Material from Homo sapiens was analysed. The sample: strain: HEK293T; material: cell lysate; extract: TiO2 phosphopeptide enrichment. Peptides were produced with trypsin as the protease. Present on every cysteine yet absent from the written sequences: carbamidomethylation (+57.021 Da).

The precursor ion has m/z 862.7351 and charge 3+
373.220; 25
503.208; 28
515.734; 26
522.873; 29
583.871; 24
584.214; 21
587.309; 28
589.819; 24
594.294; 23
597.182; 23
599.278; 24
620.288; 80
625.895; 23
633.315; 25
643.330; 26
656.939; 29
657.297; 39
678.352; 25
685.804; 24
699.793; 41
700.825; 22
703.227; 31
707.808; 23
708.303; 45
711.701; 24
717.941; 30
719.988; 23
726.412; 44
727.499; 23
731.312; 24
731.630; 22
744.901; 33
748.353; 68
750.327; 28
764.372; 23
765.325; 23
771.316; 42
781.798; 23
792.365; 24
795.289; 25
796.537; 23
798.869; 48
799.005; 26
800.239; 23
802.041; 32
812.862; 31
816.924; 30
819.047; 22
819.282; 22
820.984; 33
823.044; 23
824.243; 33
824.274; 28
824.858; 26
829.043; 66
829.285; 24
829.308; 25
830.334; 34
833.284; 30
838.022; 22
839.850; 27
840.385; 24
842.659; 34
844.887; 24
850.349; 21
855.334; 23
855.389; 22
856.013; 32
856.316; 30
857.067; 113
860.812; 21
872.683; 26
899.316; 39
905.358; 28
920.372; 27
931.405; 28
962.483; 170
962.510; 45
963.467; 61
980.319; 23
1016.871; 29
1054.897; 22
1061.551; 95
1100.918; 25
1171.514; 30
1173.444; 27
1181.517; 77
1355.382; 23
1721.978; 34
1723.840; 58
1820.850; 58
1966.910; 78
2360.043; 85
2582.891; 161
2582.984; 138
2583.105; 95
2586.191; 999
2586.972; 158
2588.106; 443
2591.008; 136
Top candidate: ILGENAKPNY[+79.9663]GCQVTIQSEQEK
Match confidence: probable
Modifications: phosphorylation on Y10 | Chemical formula: C106H173N30O41PS | Monoisotopic mass: 2585.1833 Da | Error: +0.1 ppm | Matched intensity: 35% | Cleavages seen: 6 of 21 | Protein's organism: Homo sapiens | Order not shown by the fragments: G3-K7, P8-Q13, T15-I16, S18-K22
Ions assigned: 620.288 y5+, 726.412 b7+, 731.312 y6-NH3+, 748.353 y6+, 812.862 b14++, 857.067 precursor-NH3+++, 962.483 y8+, 1061.551 y9+, 1171.514 y20-H2O++, 1820.850 b16-H2O+, 1966.910 b17+, 2360.043 y20+, 2586.191 precursor+